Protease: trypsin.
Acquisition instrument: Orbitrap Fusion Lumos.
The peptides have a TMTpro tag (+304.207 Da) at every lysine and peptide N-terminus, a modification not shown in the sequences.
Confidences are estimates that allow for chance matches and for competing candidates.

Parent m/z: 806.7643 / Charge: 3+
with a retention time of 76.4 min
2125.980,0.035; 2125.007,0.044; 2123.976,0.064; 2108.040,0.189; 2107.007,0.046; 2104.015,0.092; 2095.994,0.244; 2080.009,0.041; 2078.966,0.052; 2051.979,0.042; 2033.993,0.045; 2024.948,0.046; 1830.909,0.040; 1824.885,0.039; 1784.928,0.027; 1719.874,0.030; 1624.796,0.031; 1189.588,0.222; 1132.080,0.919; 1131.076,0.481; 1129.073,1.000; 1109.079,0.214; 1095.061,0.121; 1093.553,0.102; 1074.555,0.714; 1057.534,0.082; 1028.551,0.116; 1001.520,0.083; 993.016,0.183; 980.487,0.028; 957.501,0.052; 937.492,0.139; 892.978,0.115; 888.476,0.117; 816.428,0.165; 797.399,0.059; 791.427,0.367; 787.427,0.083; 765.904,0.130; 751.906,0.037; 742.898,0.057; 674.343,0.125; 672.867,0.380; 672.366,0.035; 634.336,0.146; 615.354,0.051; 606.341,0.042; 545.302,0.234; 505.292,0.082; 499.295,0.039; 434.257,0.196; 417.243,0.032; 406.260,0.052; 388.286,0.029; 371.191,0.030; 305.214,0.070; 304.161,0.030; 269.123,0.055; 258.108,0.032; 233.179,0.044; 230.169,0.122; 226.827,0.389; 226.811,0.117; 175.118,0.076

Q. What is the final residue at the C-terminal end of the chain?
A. Arginine, symbol R.

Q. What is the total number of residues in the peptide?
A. Number of residues: 14.

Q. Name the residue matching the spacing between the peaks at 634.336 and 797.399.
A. Taking the difference yields 163.063, in agreement with tyrosine (Y), residue mass 163.063.

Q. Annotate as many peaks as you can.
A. 175.118 y1; 304.161 y2; 305.214 whole tag; 371.191 IEQ internal; 406.260 a1; 417.243 y3; 434.257 b1; 505.292 b2; 545.302 y4; 606.341 a3; 615.354 b5 2+; 634.336 b3; 672.867 b6 2+; 674.343 y5; 765.904 b7 2+; 787.427 y6; 797.399 b4; 816.428 b8 2+; 888.476 y7; 892.978 y11 2+; 937.492 b10 2+; 957.501 y12 2+; 993.016 y13 2+; 1001.520 b11 2+; 1057.534 y8-NH3; 1074.555 y8; 1189.588 y9; 1784.928 y11

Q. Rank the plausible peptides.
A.
* EAEYKDWTIEQIT[Formyl]R [high, 90%]

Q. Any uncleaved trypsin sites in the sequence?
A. Yes; the enzyme missed 1, after K5.

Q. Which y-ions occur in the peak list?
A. y1, y2, y3, y4, y5, y6, y7, y8, y9, y11, y12 and y13.